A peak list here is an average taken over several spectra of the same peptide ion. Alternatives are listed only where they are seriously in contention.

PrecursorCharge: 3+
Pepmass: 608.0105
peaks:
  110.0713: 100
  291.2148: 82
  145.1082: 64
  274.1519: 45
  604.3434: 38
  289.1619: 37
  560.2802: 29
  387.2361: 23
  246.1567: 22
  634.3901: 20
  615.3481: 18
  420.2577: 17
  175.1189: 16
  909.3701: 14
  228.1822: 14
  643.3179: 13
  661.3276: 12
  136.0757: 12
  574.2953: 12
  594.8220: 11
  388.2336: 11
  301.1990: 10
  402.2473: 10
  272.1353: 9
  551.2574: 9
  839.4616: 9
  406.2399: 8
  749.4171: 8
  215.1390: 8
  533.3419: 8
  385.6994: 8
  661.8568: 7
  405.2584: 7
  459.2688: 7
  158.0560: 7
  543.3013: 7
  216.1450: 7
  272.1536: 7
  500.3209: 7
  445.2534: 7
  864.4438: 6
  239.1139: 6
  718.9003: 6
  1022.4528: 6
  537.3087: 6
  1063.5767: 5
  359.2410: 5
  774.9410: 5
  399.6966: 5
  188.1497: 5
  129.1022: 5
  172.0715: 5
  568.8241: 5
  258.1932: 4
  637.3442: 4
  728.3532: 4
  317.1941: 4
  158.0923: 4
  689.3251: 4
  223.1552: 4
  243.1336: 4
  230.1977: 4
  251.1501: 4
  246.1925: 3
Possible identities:
#1 [iTRAQ4plex]-EIIDAK[iTRAQ4plex]DDTLEK[iTRAQ4plex] | almost certain, 99%
PTMs: an iTRAQ 4-plex tag on the N-terminus, an iTRAQ 4-plex tag on K6 and an iTRAQ 4-plex tag on K12
Chemical formula: C71[13C]9H136N17[15N]3O27
Monoisotopic mass: 1821.0097 Da
Backbone bonds with an ion: 11 of 11
Peaks accounted for: 291.2148 (y1), 145.1082 (tag ion), 274.1519 (b1), 604.3434 (y8++), 387.2361 (b2), 246.1567 (a1), 634.3901 (y4), 615.3481 (b4), 420.2577 (y2), 574.2953 (DAK[iTRAQ4plex]D internal), 594.8220 (b8++), 388.2336 (b2 13C), 402.2473 (y2-H2O), 749.4171 (y5), 533.3419 (y3), 661.8568 (y9++), 459.2688 (DAK[iTRAQ4plex] internal), 500.3209 (b3), 864.4438 (y6), 537.3087 (b7++), 359.2410 (a2), 774.9410 (y11++), 568.8241 (y7++)

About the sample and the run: Source organism: Plasmodium falciparum. Fragmentation: HCD.